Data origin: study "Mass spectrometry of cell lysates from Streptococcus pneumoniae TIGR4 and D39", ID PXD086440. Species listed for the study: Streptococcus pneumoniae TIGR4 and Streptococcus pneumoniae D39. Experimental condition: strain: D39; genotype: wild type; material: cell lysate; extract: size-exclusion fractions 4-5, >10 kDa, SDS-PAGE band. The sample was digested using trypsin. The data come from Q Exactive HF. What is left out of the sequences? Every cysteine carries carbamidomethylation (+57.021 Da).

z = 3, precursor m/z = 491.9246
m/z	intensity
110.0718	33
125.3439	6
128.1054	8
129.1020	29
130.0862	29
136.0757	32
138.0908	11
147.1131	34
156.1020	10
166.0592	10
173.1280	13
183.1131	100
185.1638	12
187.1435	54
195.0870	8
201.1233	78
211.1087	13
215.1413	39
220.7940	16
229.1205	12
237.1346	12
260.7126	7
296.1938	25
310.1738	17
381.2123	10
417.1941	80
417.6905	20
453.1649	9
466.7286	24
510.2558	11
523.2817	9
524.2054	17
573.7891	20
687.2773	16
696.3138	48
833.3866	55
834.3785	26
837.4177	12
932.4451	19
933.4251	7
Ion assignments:
y1+: 147.11
y2+: 310.17
y3+: 381.21
y4+: 510.26
y6+: 696.31
y7+: 833.39
y7++: 417.19
y8+: 932.45
y8++: 466.73
y10++: 573.79
b2+: 229.12
y1-H2O+: 129.10
y1-NH3+: 130.09
b2-H2O+: 211.11
a2+: 201.12
internal HG: 195.09
internal VH: 237.13
imm(H): 110.07
imm(Y): 136.08
Assignment: EVVTLVHGEEAYK
Conf.: 0.99
Could also be: -
Monoisotopic mass: 1472.7511 Da; Cleavages seen: 9 of 12; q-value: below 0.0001; Observed mass: 1472.752 Da